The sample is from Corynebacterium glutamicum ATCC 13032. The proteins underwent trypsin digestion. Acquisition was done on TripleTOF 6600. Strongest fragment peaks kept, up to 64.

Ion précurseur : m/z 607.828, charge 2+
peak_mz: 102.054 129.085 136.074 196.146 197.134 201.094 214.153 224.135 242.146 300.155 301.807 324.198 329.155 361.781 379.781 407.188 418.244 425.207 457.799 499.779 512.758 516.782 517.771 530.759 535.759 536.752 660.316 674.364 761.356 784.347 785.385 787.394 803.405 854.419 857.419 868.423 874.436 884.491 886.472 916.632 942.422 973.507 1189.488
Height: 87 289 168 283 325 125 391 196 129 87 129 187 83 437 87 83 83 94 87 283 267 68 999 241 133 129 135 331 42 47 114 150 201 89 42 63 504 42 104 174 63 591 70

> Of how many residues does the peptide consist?
Number of residues: 11.

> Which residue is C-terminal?
Serine (S)

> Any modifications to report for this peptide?
None.

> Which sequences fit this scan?
QIVAEQQVGRS - 99%

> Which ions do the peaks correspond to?
418.244 y4; 674.364 y6; 803.405 y7; 874.436 y8; 973.507 y9; 242.146 b2; 785.385 y7-H2O; 857.419 y8-NH3; 224.135 b2-H2O; 324.198 b3-NH3; 214.153 a2; 300.155 internal VAE